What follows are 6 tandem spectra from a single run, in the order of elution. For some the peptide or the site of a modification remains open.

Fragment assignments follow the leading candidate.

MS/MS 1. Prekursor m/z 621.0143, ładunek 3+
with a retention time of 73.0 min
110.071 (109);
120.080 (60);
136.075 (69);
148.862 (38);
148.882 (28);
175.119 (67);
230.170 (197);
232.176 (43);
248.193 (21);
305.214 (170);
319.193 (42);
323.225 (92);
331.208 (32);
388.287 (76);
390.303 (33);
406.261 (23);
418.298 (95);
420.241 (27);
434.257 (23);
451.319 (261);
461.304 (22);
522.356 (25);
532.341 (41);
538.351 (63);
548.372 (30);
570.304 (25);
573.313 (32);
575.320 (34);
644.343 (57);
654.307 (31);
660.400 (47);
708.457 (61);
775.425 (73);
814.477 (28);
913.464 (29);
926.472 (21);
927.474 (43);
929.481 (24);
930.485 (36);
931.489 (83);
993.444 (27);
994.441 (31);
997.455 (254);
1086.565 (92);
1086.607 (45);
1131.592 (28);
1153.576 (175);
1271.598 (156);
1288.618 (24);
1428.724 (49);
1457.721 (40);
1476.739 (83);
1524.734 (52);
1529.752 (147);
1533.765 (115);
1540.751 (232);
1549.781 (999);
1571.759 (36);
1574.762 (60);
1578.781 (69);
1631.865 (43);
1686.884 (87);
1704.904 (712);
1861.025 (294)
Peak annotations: nothing assigned
Interpretation: no reliable match

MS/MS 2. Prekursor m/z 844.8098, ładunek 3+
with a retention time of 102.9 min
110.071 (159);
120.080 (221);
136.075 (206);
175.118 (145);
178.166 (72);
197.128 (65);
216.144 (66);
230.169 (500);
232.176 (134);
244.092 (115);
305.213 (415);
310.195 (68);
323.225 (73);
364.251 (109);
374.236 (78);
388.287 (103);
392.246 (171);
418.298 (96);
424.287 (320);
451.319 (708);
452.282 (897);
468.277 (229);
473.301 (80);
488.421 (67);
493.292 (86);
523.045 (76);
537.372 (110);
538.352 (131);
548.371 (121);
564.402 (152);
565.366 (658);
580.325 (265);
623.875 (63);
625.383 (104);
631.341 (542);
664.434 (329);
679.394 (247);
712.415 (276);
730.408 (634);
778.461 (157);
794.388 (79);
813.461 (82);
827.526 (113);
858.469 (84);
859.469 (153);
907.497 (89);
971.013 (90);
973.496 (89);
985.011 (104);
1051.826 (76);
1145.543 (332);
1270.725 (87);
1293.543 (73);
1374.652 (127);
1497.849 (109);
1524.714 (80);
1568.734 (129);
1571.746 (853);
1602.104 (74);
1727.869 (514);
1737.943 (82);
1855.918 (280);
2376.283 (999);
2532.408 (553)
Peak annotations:
y1	451.319
y2	564.402
y8	1270.725
y11	1497.849
y12²⁺	813.461
b1	392.246
b2	493.292
b3	580.325
b4	679.394
b5	778.461
b6	907.497
b14	1727.869
b15	1855.918
y13-NH3	1737.943
a1	364.251
p	2532.408
tag ion	305.213
Interpretation: [TMTpro]-STSVVEQGGIQTVDQLIK[TMTpro] + a sodium ion in place of a proton (+21.982 Da) (site open)
Assignment confidence: 90%
Other candidates: none found

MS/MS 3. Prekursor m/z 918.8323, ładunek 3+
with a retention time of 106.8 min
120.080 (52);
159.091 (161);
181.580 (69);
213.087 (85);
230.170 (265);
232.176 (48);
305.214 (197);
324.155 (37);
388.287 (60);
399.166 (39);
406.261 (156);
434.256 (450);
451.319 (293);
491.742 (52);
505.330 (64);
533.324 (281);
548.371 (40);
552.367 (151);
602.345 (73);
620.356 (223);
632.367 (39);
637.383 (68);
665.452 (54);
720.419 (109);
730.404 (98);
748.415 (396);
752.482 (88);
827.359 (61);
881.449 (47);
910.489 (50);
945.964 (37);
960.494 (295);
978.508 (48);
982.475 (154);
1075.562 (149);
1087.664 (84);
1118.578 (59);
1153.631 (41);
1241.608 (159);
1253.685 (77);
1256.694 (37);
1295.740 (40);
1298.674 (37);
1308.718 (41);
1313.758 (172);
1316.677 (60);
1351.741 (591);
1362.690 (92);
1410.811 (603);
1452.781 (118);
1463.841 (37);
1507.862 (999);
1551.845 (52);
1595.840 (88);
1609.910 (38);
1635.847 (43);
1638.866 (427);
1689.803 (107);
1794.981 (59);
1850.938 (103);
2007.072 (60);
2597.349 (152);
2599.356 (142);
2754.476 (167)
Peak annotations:
y1	451.319
y2	552.367
y3	665.452
y4	752.482
y9	1313.758
y10	1410.811
y11	1507.862
y13	1794.981
y15	2007.072
b1	434.256
b2	533.324
b3	620.356
b4	748.415
b6	960.494
b12	1689.803
y9-H2O	1295.740
b3-H2O	602.345
b4-H2O	730.404
a1	406.261
a2	505.330
a4	720.419
p	2754.476
internal PD	213.087
internal PDW	399.166
Imm-W	159.091
tag ion	305.214
Interpretation: [TMTpro]-EVSQPDWTPPPEVTLSLTK[TMTpro] with a sodium ion in place of a proton (+21.982 Da); the site is not settled
Assignment confidence: 90%
Other candidates: none found

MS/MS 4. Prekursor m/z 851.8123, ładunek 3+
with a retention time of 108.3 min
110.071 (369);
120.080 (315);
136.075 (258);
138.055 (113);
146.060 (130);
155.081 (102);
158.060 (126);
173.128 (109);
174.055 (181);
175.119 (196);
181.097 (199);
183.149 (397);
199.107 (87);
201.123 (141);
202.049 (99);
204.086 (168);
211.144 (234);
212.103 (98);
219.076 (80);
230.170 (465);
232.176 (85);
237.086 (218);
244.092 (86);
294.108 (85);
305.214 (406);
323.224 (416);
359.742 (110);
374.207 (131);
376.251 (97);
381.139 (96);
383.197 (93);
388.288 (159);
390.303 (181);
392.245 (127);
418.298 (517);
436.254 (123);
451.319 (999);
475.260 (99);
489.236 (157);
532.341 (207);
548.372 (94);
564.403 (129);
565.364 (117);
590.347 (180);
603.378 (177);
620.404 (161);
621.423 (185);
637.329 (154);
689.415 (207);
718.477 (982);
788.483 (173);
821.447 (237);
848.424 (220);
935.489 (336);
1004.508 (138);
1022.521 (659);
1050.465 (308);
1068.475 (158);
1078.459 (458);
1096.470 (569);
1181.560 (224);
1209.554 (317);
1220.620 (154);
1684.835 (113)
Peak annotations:
y1	451.319
y2	564.403
y3	621.423
y4	718.477
y4²⁺	359.742
b1	418.298
b2	532.341
b3	603.378
b4	821.447
b5	935.489
b6	1022.521
b8	1220.620
b6-H2O	1004.508
a1	390.303
internal PIY	374.207
Imm-Y	136.075
tag ion	305.214
Interpretation: [TMTpro]-INAW[Dioxidation]NSPTLPIYEPGLK[TMTpro]
Assignment confidence: 90%
Other candidates: none found
Mass error: +0.6 ppm

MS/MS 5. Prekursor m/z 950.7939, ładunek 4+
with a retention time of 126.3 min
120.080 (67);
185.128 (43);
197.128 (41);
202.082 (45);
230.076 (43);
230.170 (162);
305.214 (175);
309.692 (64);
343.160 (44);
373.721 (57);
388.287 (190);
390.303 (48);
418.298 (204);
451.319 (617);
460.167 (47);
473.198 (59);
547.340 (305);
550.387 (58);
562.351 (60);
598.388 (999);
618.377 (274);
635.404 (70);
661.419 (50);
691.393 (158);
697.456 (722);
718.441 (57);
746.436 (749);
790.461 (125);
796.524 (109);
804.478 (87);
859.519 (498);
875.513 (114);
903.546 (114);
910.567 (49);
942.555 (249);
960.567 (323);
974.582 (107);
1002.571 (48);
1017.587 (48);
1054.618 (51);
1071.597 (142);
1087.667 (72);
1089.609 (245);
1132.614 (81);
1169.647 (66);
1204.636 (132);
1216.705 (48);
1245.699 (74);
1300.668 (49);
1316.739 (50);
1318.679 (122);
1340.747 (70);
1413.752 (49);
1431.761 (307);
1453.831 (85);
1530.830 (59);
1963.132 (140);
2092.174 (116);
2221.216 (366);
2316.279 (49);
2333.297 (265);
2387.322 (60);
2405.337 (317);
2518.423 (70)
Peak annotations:
y1	451.319
y2	598.388
y3	697.456
y4	796.524
y5	910.567
y7	1054.618
y8	1169.647
b1	418.298
b2	547.340
b3	618.377
b4	746.436
b5	859.519
b6	960.567
b7	1089.609
b8	1204.636
b9	1318.679
b10	1431.761
b11	1530.830
b12	1963.132
b13	2092.174
b14	2221.216
b16	2405.337
b17	2518.423
b6-H2O	942.555
b7-H2O	1071.597
b9-H2O	1300.668
b10-H2O	1413.752
b15-H2O	2316.279
b16-H2O	2387.322
a1	390.303
a4	718.441
internal LA	185.128
internal SN	202.082
internal N[Deamidated]N	230.076
internal N[Deamidated]NI	343.160
internal TEN[Deamidated]N	460.167
internal K[TMTpro]E	562.351
internal VK[TMTpro]E	661.419
internal K[TMTpro]EE	691.393
internal VK[TMTpro]EE	790.461
internal K[TMTpro]EEL	804.478
Imm-F	120.080
tag ion	305.214
Interpretation: [TMTpro]-LEAQLTEN[Deamidated]NIVK[TMTpro]EELALLDGSNVVFK[TMTpro]
Assignment confidence: 95%
Other candidates: [TMTpro]-LEAQLTENN[Deamidated]IVK[TMTpro]EELALLDGSNVVFK[TMTpro], 5%
Mass error: +0.6 ppm

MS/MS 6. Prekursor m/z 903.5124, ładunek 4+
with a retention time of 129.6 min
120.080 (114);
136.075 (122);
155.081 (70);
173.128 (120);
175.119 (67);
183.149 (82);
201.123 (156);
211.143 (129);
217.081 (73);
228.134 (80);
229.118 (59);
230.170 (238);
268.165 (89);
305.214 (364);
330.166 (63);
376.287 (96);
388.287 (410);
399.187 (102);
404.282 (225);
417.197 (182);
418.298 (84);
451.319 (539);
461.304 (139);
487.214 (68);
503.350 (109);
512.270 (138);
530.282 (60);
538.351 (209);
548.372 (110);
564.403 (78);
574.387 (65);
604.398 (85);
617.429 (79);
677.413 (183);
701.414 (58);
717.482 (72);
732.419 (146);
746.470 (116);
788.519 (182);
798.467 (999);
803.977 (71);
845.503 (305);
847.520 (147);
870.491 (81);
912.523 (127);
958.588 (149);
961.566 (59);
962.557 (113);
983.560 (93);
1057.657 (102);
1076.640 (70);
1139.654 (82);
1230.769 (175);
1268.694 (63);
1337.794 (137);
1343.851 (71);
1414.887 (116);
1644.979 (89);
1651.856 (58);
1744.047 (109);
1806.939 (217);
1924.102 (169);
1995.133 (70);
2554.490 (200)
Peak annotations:
y1	451.319
y2	538.351
y3	701.414
y4	798.467
y5	1230.769
y6	1343.851
y7	1414.887
y9	1644.979
y10	1744.047
b2	201.123
b4	417.197
b5	530.282
b8	870.491
b4-H2O	399.187
b5-H2O	512.270
a2	173.128
internal GIG	228.134
internal LGP	268.165
internal ITD	330.166
internal ALK[TMTpro]	617.429
internal EALK[TMTpro]	746.470
Imm-Y	136.075
tag ion	305.214
Interpretation: SITDIINIGIGGSDLGPLMVTEALK[TMTpro]PYSK[TMTpro]
Assignment confidence: 90%
Other candidates: none found
Mass error: +0.5 ppm

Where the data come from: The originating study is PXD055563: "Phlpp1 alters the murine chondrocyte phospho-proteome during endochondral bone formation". Species sampled: Mus musculus. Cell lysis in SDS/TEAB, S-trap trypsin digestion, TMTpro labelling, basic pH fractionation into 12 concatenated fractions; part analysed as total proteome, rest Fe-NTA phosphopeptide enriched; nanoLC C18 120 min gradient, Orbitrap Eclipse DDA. Recorded for this sample: material: chondrocytes; extract: total protein (unenriched); fraction: 03. Enzyme: trypsin.